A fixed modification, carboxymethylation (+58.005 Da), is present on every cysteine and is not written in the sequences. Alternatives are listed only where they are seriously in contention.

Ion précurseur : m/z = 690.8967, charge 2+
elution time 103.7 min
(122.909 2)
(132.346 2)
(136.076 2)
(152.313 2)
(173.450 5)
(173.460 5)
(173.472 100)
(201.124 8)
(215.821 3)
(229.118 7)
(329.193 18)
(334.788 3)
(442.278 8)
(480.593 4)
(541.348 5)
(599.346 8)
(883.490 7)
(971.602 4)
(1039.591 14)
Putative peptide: DLIGVDNLVIPGR
Certainty: 99%
Could also be: none close
PTMs: none
Formula: C61H105N17O19
Calculated monoisotopic mass: 1379.7773 Da
Bonds covered: 6 of 12
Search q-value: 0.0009
Order taken from the database: D1-L2, G4-V5, D6-L8, P11-R13
What each peak is:
* 201.124 = a2
* 229.118 = b2
* 329.193 = y3
* 442.278 = y4
* 541.348 = y5
* 883.490 = y8
* 1039.591 = y10

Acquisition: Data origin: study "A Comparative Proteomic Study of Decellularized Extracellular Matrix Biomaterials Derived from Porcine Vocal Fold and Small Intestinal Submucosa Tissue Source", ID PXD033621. Species: Sus scrofa. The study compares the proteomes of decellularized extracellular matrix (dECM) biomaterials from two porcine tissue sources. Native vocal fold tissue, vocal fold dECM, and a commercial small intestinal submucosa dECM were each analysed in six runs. Proteins were proteolysed with trypsin. Analysis was carried out on Orbitrap Fusion.